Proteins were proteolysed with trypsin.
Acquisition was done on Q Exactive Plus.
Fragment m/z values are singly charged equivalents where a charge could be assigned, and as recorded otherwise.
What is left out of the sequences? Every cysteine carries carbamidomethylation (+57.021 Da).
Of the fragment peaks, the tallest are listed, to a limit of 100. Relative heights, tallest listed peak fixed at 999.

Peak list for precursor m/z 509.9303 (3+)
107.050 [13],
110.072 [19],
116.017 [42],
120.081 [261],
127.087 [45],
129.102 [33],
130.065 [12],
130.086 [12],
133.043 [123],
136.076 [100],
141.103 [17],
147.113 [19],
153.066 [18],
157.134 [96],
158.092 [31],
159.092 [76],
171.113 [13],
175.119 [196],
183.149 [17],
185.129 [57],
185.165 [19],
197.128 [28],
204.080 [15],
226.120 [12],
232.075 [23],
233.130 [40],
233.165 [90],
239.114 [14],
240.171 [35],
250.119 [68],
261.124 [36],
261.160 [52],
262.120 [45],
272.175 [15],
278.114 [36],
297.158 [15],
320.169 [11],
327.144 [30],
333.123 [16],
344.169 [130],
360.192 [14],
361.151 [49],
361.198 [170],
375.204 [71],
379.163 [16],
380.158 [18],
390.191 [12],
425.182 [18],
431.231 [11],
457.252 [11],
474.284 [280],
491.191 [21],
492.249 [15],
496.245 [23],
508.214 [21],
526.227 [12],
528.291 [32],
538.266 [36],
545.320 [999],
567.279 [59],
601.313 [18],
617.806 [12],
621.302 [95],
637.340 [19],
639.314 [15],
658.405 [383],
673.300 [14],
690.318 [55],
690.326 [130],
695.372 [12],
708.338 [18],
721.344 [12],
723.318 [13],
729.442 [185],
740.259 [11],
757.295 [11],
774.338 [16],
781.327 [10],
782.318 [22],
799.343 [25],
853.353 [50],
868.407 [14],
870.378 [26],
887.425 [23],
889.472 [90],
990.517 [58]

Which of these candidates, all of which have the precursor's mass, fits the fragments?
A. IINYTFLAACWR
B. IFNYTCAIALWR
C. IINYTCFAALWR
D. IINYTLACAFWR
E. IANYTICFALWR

B - IFNYTCAIALWR. Compare the matched b and y ions: 2 for A, 14 for B, 4 for C, 2 for D and 5 for E.

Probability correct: 0.99
Ions assigned: y1 +R 175.119, y2 +W 361.198, y3 +L 474.284, y4 +A 545.320, y5 +I 658.405, y6 +A 729.442, y7 +C 889.472, y8 +T 990.517, b2 +IF 261.160, b3 +N 375.204, b4 +Y 538.266, b5 +T 639.314, b6 +C 799.343, b7 +A 870.378, y1-NH3 158.092, y2-NH3 344.169, y3-NH3 457.252, y4-NH3 528.291, b5-H2O 621.302, b6-H2O 781.327, b6-NH3 782.318, b7-NH3 853.353, a2 233.165, int. AI-CO 157.134, int. AI 185.129, int. CA-CO 204.080, int. CA 232.075, int. NY-CO 250.119, int. FN 262.120, int. NY 278.114, int. TCA 333.123, int. NYT-H2O 361.151, int. NYT 379.163, int. FNY 425.182, int. FNYT 526.227, imm F 120.081, imm C(cam) 133.043, imm Y 136.076, imm W 159.092